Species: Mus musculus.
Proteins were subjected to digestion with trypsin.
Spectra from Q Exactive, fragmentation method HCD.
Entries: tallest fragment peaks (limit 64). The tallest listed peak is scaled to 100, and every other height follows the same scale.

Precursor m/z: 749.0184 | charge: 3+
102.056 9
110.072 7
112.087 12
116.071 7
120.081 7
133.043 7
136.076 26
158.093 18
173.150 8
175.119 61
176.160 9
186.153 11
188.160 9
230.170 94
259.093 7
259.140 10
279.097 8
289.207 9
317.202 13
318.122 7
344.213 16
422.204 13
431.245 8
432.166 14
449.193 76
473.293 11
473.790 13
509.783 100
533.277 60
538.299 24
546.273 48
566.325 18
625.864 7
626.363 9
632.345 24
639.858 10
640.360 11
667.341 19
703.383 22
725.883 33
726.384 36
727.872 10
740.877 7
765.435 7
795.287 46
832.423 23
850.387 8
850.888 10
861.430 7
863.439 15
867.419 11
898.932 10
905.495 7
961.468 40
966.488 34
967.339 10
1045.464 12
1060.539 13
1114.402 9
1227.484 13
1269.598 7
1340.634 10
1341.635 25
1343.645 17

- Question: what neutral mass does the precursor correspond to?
  Taking the proton mass 1.00728 off the m/z and then multiplying by 3 gives 2244.033 Da.

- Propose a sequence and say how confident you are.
  [TMT6plex]-NSDK[TMT6plex]DIFGDAC[Carbamidomethyl]DNC[Carbamidomethyl]R (confidence 0.99)

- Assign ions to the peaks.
  509.78 b5²⁺; 230.17 intact tag; 449.19 y3; 175.12 y1; 546.27 b3; 795.29 y6; 726.38 b9²⁺ 13C; 725.88 b9²⁺; 158.09 y1-NH3; 566.33 b6²⁺; 344.21 b1; 432.17 y3-NH3; 1227.48 y10; 112.09 imm(R-NH3); 640.36 b7²⁺ 13C; 473.29 int DK[TMT6plex]; 967.34 y8; 850.89 y12²⁺ 13C; 639.86 b7²⁺; 898.93 b12²⁺; 1114.40 y9; 850.39 y12²⁺; 431.25 b2; 120.08 imm(F); 133.04 imm(C(cam)); 318.12 y2-NH3
Probably mixed in: [TMT6plex]-STDVAEEVYTR, 2+, precursor 749.88. Ions: 533.28 b3; 538.30 y4; 632.35 b4; 667.34 y5; 703.38 b5; 832.42 b6; 867.42 y7; 961.47 b7; 966.49 y8; 1060.54 b8